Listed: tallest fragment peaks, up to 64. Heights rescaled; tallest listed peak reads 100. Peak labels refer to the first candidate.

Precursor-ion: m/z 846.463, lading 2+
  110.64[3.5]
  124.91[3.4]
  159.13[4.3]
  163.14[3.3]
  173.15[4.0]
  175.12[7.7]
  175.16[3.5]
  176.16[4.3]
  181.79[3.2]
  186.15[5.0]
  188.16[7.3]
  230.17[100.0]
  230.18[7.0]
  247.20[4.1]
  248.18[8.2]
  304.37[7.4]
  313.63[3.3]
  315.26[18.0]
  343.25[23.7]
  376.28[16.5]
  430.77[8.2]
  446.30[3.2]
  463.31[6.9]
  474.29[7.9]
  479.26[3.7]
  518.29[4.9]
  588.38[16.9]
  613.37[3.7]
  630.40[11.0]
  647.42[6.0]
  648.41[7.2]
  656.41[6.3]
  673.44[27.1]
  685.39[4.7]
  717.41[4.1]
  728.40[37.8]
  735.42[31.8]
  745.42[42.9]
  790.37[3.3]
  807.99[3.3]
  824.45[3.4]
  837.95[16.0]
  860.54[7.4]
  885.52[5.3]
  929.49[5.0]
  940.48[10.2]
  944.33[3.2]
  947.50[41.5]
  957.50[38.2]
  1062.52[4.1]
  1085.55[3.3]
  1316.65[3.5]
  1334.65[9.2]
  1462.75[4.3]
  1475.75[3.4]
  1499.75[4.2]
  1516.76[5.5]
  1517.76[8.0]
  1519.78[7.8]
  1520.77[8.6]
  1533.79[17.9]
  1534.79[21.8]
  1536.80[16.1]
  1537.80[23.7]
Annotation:
intact tag	230.17
a1	315.26
b1	343.25
y1	376.28
a2	446.30
y2	463.31
b2	474.29
b6(2+)	479.26
b3-NH3	613.37
b3	630.40
y5-H2O	717.41
b4-NH3	728.40
y5	735.42
b4	745.42
prec-NH3(2+)	837.95
y7-H2O	929.49
b6-NH3	940.48
y7	947.50
b6	957.50
y8	1062.52
b10	1316.65
Match: [TMT6plex]-IMRDPDTGNSK[TMT6plex], probability 0.99
Theoretical neutral mass: 1690.9078 Da
Intensity explained: 57%
Protein's organism: Homo sapiens
Measured neutral mass: 1690.911 Da

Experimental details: The sample was sourced from Homo sapiens. Sample conditions: run type: fraction series; material: cells; fraction: 4. Digestion was done with trypsin. Tandem mass spectra were obtained on Q Exactive HF by means of HCD fragmentation.